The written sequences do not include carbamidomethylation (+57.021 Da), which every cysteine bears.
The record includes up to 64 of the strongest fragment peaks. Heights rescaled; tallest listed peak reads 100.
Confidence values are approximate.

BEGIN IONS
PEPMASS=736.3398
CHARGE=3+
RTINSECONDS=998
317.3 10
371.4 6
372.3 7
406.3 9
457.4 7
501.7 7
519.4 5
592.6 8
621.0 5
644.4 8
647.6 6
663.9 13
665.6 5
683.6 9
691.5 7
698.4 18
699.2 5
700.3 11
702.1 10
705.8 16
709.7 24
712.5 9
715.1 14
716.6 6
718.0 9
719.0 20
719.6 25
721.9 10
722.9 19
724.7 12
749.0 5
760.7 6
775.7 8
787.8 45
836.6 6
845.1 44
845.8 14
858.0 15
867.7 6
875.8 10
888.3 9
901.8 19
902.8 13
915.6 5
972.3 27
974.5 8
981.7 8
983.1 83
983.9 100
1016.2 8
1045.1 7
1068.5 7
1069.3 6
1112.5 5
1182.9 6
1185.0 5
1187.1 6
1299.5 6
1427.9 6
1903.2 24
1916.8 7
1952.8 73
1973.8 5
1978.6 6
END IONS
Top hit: NKYIDFGWDSFSDEEKAR (90%)
Modified residues: none; Molecular formula: C99H139N25O33; Theoretical neutral mass: 2205.9967 Da; Matched intensity: 28%; Cleavages seen: 8 of 17; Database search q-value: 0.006; Observed mass: 2205.998 Da; Stretches of unproven order: F6-G7, S10-R18
Explained peaks: 406.3 (b3), 457.4 (y11(3+)), 519.4 (b4), 592.6 (y10(2+)), 698.4 (y17(3+)), 721.9 (b12-18(2+)), 787.8 (y13(2+)), 845.1 (y14(2+)), 901.8 (y15(2+)), 983.1 (y16(2+)), 1068.5 (y9), 1069.3 (y9 isotope)

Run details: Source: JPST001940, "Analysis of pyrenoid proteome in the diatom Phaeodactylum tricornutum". Sample details: organism: Phaeodactylum tricornutum. Digestion protease: trypsin. Which instrument? LTQ Orbitrap. The fragment scans are low resolution (about ±0.5 m/z).